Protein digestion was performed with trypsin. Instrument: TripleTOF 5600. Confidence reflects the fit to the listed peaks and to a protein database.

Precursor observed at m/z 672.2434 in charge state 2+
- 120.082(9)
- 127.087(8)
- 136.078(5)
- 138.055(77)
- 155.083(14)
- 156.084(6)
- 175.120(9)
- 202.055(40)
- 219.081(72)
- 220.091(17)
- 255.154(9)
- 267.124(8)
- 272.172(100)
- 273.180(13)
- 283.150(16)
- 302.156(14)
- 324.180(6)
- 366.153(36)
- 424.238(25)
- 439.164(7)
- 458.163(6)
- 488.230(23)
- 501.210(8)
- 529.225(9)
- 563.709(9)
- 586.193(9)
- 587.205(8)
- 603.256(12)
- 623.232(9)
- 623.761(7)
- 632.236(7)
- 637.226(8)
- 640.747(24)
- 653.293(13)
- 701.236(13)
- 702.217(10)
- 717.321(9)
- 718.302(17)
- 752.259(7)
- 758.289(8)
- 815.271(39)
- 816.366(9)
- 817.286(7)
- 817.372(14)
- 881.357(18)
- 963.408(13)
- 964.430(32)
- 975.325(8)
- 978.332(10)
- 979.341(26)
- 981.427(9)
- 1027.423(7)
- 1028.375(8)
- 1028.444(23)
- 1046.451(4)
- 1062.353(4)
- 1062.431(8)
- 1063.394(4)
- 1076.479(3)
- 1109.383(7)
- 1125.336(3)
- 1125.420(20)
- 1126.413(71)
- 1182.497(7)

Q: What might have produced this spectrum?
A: AM[Oxidation]FYNDM[Oxidation]S[Phospho]PR
Estimated probability: 99%
Alternative assignments: none in contention

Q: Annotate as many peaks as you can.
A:
- imm F, 120.082
- imm Y, 136.078
- b2-CH4SO, 155.083
- y1, 175.120
- b2, 219.081
- y2, 272.172
- b3, 366.153
- y3, 439.164
- y4-H3PO4, 488.230
- y5-H3PO4, 603.256
- y5, 701.236
- b6, 758.289
- y6, 815.271
- y7, 978.332
- y8-H3PO4, 1027.423
- y8, 1125.420